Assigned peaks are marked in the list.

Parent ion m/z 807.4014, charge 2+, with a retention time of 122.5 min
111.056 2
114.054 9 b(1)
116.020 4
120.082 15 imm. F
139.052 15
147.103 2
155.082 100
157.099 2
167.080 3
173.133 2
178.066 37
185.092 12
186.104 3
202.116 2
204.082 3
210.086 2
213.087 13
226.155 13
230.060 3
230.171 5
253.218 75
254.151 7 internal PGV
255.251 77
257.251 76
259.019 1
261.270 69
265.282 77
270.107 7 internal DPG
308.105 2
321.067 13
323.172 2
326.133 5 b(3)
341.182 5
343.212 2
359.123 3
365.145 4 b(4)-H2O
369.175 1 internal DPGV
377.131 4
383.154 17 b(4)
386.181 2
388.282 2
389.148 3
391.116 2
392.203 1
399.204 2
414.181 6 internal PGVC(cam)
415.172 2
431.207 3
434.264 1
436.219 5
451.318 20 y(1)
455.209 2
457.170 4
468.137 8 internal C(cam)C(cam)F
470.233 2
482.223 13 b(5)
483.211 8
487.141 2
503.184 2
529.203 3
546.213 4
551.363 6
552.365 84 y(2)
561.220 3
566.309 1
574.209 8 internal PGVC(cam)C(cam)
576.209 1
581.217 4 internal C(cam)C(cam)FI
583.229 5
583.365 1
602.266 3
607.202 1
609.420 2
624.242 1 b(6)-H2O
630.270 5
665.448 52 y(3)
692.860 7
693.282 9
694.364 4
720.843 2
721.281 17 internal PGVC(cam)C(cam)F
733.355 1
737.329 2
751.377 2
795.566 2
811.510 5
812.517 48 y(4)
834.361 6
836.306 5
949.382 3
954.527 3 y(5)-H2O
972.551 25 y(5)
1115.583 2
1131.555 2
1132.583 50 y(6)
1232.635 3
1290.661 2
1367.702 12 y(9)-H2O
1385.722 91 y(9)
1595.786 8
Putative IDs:
1) (ac)-ADPGVC(cam)C(cam)FITK(tmtpro) 0.99
Modifications: acetylation on the N-terminus, carbamidomethylation on C6, carbamidomethylation on C7 and a TMTpro tag on K11; Calculated mass: 1612.7914 Da; Bonds covered: 10 of 10; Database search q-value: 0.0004; Precursor neutral mass: 1612.788 Da; Residues the ladder does not order: none

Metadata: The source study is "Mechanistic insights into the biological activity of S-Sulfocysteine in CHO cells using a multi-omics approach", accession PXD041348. Material from Cricetulus griseus was analysed. The proteins underwent trypsin digestion. MS/MS acquired on timsTOF Pro.